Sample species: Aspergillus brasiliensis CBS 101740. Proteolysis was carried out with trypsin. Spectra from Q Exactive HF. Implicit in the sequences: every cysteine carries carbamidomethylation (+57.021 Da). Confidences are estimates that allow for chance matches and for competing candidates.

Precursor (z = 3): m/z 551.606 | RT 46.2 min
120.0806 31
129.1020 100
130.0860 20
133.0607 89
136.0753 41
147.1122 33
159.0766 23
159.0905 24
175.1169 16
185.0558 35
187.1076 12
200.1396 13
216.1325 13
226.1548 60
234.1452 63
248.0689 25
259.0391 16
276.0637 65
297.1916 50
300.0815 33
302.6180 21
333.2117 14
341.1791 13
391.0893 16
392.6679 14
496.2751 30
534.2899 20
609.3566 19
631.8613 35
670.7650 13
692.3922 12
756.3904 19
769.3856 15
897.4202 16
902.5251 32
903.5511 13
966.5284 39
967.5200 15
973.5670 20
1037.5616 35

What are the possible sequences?
1. DCDPKAPLM(ox)LYVSK 99%

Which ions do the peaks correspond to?
147.1122 -> y1, 234.1452 -> y2, 333.2117 -> y3, 496.2751 -> y4, 609.3566 -> y5, 756.3904 -> y6, 966.5284 -> y8, 1037.5616 -> y9, 631.8613 -> y11^2+, 769.3856 -> y13^2+, 276.0637 -> b2, 391.0893 -> b3, 392.6679 -> b7^2+, 897.4202 -> b8, 129.1020 -> y1-H2O, 130.0860 -> y1-NH3, 216.1325 -> y2-H2O, 692.3922 -> y6-CH4SO, 902.5251 -> y8-CH4SO, 973.5670 -> y9-CH4SO, 248.0689 -> a2, 187.1076 -> int. VS, 200.1396 -> int. KA, 226.1548 -> int. PK, 297.1916 -> int. PKA, 341.1791 -> int. DPK, 136.0753 -> Y immonium

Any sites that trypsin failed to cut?
Missed cleavages: 1; C-terminal to K5.